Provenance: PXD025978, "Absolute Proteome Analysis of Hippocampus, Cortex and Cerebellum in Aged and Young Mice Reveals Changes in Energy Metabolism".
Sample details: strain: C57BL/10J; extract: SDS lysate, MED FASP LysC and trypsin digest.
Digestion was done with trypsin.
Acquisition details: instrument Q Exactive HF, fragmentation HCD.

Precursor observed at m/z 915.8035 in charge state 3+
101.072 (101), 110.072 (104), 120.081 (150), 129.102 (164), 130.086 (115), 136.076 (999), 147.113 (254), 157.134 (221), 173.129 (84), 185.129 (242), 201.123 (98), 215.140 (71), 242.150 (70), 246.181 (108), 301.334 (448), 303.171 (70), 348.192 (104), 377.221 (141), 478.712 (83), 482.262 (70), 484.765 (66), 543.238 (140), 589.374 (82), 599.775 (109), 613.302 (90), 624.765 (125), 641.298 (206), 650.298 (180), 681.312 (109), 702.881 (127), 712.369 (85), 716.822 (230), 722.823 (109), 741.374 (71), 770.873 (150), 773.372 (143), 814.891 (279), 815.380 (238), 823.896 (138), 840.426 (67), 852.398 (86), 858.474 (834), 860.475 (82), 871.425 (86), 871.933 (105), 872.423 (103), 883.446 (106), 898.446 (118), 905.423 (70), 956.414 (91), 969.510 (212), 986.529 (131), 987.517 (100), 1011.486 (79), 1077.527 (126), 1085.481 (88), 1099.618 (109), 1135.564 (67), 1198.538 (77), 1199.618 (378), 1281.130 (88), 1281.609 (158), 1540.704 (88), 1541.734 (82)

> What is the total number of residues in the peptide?
Peptide length = 24 residues.

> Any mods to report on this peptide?
Nope.

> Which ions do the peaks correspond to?
immonium Q = 101.07, immonium H = 110.07, immonium F = 120.08, y1-H2O = 129.10, y1-NH3 = 130.09, immonium Y = 136.08, y1 = 147.11, a2 = 157.13, b2 = 185.13, internal IT = 215.14, internal IQ = 242.15, y2 = 246.18, b3 = 348.19, y3 = 377.22, internal PGDIV = 482.26, y9-H2O++ = 484.77, y5 = 589.37, internal PGDIVM = 613.30, b12++ = 716.82, b13++ = 773.37, b14-H2O++ = 814.89, b14-NH3++ = 815.38, b14++ = 823.90, y8 = 858.47, b15-H2O++ = 871.43, b15-NH3++ = 871.93, y17++ = 969.51, y9 = 986.53, y10 = 1099.62, b20++ = 1135.56, y21++ = 1199.62, y22++ = 1281.13

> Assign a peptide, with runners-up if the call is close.
ALYPFESRSHDEITIQPGDIVMVK
Confidence in the match: 0.99

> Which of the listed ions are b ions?
b2, b3, b12, b13, b14 and b20.

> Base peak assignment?
The annotation at m/z 136.076 is immonium Y, which stands for the immonium ion of tyrosine.

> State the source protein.
Intersectin-1 (Itsn1, E9Q0N0), residues 745 to 768.

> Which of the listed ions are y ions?
y1, y2, y3, y5, y8, y9, y10, y17, y21 and y22.